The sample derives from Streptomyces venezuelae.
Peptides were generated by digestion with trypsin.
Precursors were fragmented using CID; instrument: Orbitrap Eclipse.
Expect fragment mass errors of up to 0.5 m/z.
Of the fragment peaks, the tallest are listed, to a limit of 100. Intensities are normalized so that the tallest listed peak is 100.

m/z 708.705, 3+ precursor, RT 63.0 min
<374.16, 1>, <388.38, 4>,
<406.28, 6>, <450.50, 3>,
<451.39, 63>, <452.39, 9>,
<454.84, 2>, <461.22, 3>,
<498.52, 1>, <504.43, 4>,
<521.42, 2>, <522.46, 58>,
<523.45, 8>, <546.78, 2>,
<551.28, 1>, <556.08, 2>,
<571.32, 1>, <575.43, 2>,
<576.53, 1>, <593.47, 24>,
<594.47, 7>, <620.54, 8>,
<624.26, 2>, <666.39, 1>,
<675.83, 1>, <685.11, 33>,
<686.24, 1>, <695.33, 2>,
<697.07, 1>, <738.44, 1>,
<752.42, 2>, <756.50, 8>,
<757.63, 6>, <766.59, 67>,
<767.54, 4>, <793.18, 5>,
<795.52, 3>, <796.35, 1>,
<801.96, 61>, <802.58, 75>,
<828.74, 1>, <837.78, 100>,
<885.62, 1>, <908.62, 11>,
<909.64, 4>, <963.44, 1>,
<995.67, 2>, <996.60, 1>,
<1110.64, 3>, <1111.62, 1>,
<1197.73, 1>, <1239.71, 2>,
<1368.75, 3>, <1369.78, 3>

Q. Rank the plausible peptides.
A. [TMTpro]-TPYEISDEEYAAK[TMTpro], probability 99%

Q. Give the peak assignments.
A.
m/z 406.28: b1
m/z 451.39: y1
m/z 452.39: y1 iso1
m/z 504.43: y2-H2O
m/z 522.46: y2
m/z 523.45: y2 iso1
m/z 575.43: y3-H2O
m/z 576.53: y3-H2O iso1
m/z 593.47: y3
m/z 594.47: y3 iso1
m/z 620.54: b8^2
m/z 685.11: b9^2
m/z 756.50: y4
m/z 766.59: b10^2
m/z 793.18: b11-H2O^2
m/z 795.52: b4
m/z 796.35: b4 iso1
m/z 801.96: b11^2
m/z 837.78: b12^2
m/z 908.62: b5
m/z 909.64: b5 iso1
m/z 1110.64: b7
m/z 1111.62: b7 iso1
m/z 1239.71: b8
m/z 1368.75: b9
m/z 1369.78: b9 iso1

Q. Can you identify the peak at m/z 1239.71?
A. The signal at m/z 1239.71 is annotated b8: the first 8 residues (TPYEISDE), charge 1+.

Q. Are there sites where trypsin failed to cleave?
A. Count: 0.